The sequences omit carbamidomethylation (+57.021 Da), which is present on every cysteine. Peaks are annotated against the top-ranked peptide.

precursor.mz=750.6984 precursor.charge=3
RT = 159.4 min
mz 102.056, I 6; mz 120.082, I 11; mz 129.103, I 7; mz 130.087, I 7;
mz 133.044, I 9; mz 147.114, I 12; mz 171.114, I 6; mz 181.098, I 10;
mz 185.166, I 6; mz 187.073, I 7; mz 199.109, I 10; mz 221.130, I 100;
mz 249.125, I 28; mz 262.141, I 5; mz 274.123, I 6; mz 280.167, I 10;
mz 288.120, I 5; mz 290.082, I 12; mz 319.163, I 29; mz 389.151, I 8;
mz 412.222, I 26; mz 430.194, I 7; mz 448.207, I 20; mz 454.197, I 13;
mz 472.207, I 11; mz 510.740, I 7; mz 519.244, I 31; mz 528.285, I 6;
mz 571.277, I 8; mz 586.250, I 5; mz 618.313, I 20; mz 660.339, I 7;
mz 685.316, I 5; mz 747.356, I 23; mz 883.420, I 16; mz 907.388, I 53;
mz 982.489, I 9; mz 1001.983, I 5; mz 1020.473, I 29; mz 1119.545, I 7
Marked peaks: y1 at 147.114; y2 at 262.141; y3 at 319.163; y4 at 448.207; y5 at 519.244; y6 at 618.313; y7 at 747.356; y8 at 907.388; y8++ at 454.197; y9 at 1020.473; y9++ at 510.740; y10 at 1119.545; b2 at 249.125; b6 at 660.339; y1-H2O at 129.103; y1-NH3 at 130.087; y4-H2O at 430.194; b5-H2O at 528.285; a2 at 221.130; int. VA at 171.114; int. PT-H2O at 181.098; int. GE at 187.073; int. PT at 199.109; int. IC at 274.123; int. TGE at 288.120; int. CQ[Deamidated] at 290.082; int. CQ[Deamidated]V at 389.151; int. PTVN at 412.222; int. PSTGE at 472.207; int. PSTGEV at 571.277; immonium E at 102.056; immonium F at 120.082; immonium C(cam) at 133.044
Interpretation: TFPTVNPSTGEVICQ[Deamidated]VAEGDK
Match probability: 99%
Elemental formula: C96H152N24O36S | Theoretical neutral mass: 2249.0522 Da | Mass error: +9.4 ppm | Share of listed intensity explained: 91% | Protein's organism: Homo sapiens | Observed mass: 2249.073 Da | Order not shown by the fragments: T1-F2, P3-N6, P7-E11

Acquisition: The sample is from Homo sapiens. Conditions of this sample: method: Q Exactive, LC-MS/MS. Protease for the digest: trypsin. Peptides were fragmented with HCD.